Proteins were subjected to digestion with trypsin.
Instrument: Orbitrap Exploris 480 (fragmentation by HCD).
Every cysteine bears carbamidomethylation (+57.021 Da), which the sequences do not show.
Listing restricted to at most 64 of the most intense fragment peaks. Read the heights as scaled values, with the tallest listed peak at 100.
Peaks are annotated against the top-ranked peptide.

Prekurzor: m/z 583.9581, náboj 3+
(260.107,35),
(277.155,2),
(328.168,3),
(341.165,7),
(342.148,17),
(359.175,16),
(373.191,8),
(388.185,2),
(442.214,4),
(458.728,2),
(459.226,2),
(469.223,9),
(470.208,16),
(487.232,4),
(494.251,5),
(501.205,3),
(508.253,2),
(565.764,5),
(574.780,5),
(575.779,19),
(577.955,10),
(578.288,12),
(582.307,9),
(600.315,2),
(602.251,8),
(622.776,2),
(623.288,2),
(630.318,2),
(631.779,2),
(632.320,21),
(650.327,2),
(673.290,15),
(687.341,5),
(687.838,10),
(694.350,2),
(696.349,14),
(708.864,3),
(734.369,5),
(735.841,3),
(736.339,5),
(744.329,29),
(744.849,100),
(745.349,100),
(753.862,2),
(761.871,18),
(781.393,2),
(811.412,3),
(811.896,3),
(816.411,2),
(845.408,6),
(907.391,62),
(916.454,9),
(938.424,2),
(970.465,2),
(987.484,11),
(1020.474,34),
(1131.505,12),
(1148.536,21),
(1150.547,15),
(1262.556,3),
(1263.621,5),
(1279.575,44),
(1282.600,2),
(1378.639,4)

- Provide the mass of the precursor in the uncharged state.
  It comes to 1748.852 Da, via (m/z − 1.00728) × 3.

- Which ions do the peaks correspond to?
  630.32 [y5+], 845.41 [y7+], 916.45 [y8+], 458.73 [y8++], 987.48 [y9+], 494.25 [y9++], 1150.55 [y10+], 575.78 [y10++], 1263.62 [y11+], 632.32 [y11++], 761.87 [y13++], 811.41 [y14++], 359.18 [b3+], 487.23 [b4+], 600.32 [b5+], 696.35 [b12++], 753.86 [b13++], 970.47 [y9-NH3+], 341.17 [b3-H2O+], 342.15 [b3-NH3+], 469.22 [b4-H2O+], 470.21 [b4-NH3+], 582.31 [b5-H2O+], 816.41 [b7-H2O+], 687.34 [b12-H2O++], 687.84 [b12-NH3++], 744.85 [b13-H2O++], 745.35 [b13-NH3++], 577.96 [prec-H2O+++], 578.29 [prec-NH3+++], 260.11 [int(MQ)], 277.16 [int(IY)], 373.19 [int(MQI)], 501.21 [int(NRDD)]

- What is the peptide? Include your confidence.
  QVMQIYAATNRDDPK
Certainty: 99%